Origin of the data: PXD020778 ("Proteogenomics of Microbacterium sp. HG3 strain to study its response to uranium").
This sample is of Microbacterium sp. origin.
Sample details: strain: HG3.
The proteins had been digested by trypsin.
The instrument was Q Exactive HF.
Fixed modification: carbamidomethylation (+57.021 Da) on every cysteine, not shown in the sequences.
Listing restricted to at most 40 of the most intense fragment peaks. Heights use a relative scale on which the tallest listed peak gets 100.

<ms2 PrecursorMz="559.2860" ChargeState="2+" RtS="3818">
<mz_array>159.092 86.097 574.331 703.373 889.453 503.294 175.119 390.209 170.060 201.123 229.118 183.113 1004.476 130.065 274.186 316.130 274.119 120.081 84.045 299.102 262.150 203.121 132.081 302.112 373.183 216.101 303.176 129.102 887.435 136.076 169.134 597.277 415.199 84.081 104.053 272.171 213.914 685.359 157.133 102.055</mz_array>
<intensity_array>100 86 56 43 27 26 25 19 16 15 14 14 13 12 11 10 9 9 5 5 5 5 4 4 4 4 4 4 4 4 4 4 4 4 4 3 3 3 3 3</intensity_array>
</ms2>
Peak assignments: y1 +R (175.119) | y2 +Q (303.176) | y3 +S (390.209) | y4 +L (503.294) | y5 +A (574.331) | y6 +E (703.373) | y7 +W (889.453) | y8 +D (1004.476) | b2 +LD (229.118) | b3 +W (415.199) | y3-NH3 (373.183) | y6-H2O (685.359) | a2 (201.123) | int DW-CO (274.119) | int DW (302.112) | int WE (316.130) | Imm-E-H2O (84.045) | Imm-L/I (86.097) | Imm-E (102.055) | Imm-W (159.092)
ID: LDWEALSQR (confidence 0.99)
Molecular formula: C49H76N14O16 | Mass error: +1.0 ppm | Matched intensity: 79% | Precursor neutral mass: 1116.557 Da | Order not shown by the fragments: none